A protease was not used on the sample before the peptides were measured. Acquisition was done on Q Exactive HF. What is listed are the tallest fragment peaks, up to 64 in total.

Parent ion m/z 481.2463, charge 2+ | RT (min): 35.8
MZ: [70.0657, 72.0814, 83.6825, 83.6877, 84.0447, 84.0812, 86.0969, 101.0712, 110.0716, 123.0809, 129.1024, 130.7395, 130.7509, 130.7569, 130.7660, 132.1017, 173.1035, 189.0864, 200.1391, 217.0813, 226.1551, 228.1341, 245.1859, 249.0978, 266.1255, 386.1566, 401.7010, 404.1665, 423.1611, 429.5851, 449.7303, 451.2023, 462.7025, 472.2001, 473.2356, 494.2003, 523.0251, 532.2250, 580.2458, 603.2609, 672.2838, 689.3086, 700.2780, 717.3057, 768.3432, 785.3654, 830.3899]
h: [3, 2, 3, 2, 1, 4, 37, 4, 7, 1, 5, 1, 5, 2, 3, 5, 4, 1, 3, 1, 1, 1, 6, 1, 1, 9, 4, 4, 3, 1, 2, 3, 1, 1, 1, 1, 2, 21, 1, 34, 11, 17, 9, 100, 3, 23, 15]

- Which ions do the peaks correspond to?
  132.1017 -> y1 +L; 245.1859 -> y2 +L; 404.1665 -> b3 +HEH; 532.2250 -> b4 +Q; 603.2609 -> b5 +A; 717.3057 -> b6 +N; 830.3899 -> b7 +L; 249.0978 -> b2-H2O; 386.1566 -> b3-H2O; 700.2780 -> b6-NH3; 689.3086 -> a6; 200.1391 -> NL-CO internal; 228.1341 -> NL internal; 266.1255 -> HQ internal; 451.2023 -> HQAN internal; 84.0447 -> Imm-E-H2O; 86.0969 -> Imm-L/I; 101.0712 -> Imm-Q; 110.0716 -> Imm-H

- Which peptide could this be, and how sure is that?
    HEHQANLL (very strong, 99%)

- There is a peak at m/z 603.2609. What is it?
  The ion b5 accounts for m/z 603.2609: the first 5 residues (HEHQA), charge 1+.